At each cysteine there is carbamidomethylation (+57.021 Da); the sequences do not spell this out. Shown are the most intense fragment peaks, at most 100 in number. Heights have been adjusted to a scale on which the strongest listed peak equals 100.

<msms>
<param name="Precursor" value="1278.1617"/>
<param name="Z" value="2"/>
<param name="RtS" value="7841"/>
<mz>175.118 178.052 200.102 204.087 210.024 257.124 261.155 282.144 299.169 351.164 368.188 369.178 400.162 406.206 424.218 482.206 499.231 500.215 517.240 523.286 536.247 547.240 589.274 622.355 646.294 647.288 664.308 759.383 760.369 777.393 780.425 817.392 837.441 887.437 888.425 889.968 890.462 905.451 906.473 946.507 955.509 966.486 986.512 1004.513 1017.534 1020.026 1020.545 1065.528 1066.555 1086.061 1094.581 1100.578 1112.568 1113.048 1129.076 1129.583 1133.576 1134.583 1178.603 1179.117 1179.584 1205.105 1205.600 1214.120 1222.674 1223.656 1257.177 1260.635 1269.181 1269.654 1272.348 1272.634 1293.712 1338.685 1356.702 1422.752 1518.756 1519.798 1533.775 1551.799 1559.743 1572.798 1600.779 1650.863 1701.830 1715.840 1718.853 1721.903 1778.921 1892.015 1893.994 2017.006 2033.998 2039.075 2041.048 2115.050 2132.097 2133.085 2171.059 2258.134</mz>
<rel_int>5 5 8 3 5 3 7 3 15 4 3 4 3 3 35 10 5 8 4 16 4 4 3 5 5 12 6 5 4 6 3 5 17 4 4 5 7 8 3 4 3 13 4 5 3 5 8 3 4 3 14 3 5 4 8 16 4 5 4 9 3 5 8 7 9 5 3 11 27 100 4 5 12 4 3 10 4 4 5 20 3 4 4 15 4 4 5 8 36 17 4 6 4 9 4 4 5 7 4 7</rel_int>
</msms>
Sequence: QAVSMFLGAVEEAKKEGGTVVYGGK [confident, 99%]
Theoretical neutral mass: 2554.3101 Da | Matched intensity: 69% | Cleavages seen: 21 of 24 | Protein match: Alpha-aminoadipic semialdehyde dehydrogenase (ALDH7A1, P49419) | Location: 376-400 | Species: Homo sapiens | Measured neutral mass: 2554.309 Da
Explained peaks: 261.155 (y3); 424.218 (y4); 523.286 (y5); 622.355 (y6); 780.425 (y8); 837.441 (y9); 966.486 (y10); 1094.581 (y11); 1222.674 (y12); 1293.712 (y13); 1422.752 (y14); 1551.799 (y15); 1650.863 (y16); 1721.903 (y17); 1778.921 (y18); 889.968 (y18^2); 1892.015 (y19); 946.507 (y19^2); 2039.075 (y20); 1129.076 (y22^2); 1178.603 (y23^2); 1214.120 (y24^2); 200.102 (b2); 299.169 (b3); 517.240 (b5); 664.308 (b6); 777.393 (b7); 905.451 (b9); 1004.513 (b10); 2132.097 (b21); 1066.555 (b21^2); 1205.105 (b24^2); 406.206 (y4-18); 1533.775 (y15-18); 282.144 (b3-17); 368.188 (b4-18); 369.178 (b4-17); 499.231 (b5-18); 500.215 (b5-17); 646.294 (b6-18); 647.288 (b6-17); 759.383 (b7-18); 760.369 (b7-17); 817.392 (b8-17); 887.437 (b9-18); 888.425 (b9-17); 986.512 (b10-18); 1572.798 (b15-17); 1269.654 (p-17^2); 1129.583 (y22^2 M+1); 1205.600 (b24^2 M+1); 2133.085 (b21 M+1)

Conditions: Organisms in this study: Homo sapiens and Mus musculus. Proteins were proteolysed with trypsin. These spectra were measured on Q Exactive.